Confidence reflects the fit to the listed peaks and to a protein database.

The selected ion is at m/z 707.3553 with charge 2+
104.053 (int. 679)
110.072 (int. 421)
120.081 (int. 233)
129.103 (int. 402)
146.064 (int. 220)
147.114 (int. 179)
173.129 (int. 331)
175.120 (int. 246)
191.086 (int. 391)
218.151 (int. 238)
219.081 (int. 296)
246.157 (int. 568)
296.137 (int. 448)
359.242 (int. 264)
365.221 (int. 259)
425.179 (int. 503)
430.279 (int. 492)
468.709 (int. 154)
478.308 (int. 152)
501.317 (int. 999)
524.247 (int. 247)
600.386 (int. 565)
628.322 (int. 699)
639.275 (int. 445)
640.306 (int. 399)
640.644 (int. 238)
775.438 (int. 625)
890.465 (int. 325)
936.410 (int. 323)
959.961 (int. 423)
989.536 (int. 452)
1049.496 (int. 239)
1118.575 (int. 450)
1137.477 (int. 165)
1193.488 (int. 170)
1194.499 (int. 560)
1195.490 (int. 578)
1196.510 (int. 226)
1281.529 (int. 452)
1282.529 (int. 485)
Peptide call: TGHEVDPAEIFAK, 0.99
Mods: none; Formula: C63H96N16O21; Precursor mass error: +1.7 ppm; Explained intensity: 44%; Organism: Acididesulfobacillus acetoxydans; Residues whose order the peaks leave open: T1-G2, P7-E9
Peaks accounted for: 110.072 (imm. H); 120.081 (imm. F); 129.103 (y_1-H2O); 147.114 (y_1); 218.151 (y_2); 296.137 (b_3); 365.221 (y_3); 425.179 (b_4); 468.709 (b_9++); 478.308 (y_4); 524.247 (b_5); 628.322 (y_11++); 639.275 (b_6); 775.438 (y_7); 890.465 (y_8); 936.410 (b_9); 989.536 (y_9); 1049.496 (b_10); 1118.575 (y_10)

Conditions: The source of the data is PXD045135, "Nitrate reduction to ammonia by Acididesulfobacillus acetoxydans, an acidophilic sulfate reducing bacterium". Taxonomy: Acididesulfobacillus acetoxydans. Sample conditions: strain: DSM 29876; material: cells; medium: anoxic basal medium with glycerol and yeast extract; time: mid-exponential phase; treatment: sulfate as electron acceptor (20 mM sulfate). Digestion enzyme: trypsin. Precursors were fragmented using HCD; instrument: Orbitrap Exploris 480.